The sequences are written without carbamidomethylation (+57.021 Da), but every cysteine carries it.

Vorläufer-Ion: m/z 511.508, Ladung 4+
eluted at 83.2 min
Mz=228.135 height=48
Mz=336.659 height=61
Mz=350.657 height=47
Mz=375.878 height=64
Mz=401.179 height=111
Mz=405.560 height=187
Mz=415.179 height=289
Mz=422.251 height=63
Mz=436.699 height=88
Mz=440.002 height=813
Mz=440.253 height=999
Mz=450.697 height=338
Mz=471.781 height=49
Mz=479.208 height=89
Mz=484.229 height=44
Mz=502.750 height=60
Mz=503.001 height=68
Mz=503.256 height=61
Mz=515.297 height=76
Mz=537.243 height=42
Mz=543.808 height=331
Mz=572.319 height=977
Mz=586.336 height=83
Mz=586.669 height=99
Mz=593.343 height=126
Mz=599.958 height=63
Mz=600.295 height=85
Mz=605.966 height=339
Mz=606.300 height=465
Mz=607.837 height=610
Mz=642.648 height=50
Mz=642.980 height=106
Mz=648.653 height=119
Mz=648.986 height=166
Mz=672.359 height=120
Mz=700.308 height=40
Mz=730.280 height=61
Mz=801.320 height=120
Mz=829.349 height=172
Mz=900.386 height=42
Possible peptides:
* VQGHDYEAGGSVIHPLNLH 99%
Chemical formula: C90H135N27O28
Calculated mass: 2041.9970 Da
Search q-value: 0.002
Protein match: Prenylcysteine oxidase 1 (Pcyox1, Q9CQF9)
Residues: 80-98
Measured neutral mass: 2042.003 Da
Peptide ends: one end was not made by the enzyme
Ion assignments:
y11++ 572.319
y12++ 607.837
y17+++ isotope 606.300
y17+++ 605.966
b8++ 450.697
y10++ 543.808
b7++ 415.179
y12+++ 405.560
b7 829.349
y18+++ isotope 648.986
y5 593.343
y13++ 672.359
y18+++ 648.653
b9++ 479.208
y9++ 515.297
y7++ 422.251
y8++ 471.781
b2 228.135
b6++ 350.657
b14+++ 484.229
b8 900.386
b5 537.243
b6 700.308

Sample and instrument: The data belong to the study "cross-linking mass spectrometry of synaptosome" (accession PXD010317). Organism(s): Mus musculus. Cross-linking mass spectrometry with the MS-cleavable cross-linker DSSO was used to map protein-protein interactions and complex architecture in synaptosome and microsome fractions from mouse hippocampus and cerebellum. Each preparation was fractionated by strong cation exchange and the later, higher-charged fractions were analysed by LC-MS. The proteins had been digested by trypsin. The fragmentation method was CID, and the measurements were made on LTQ Orbitrap Elite.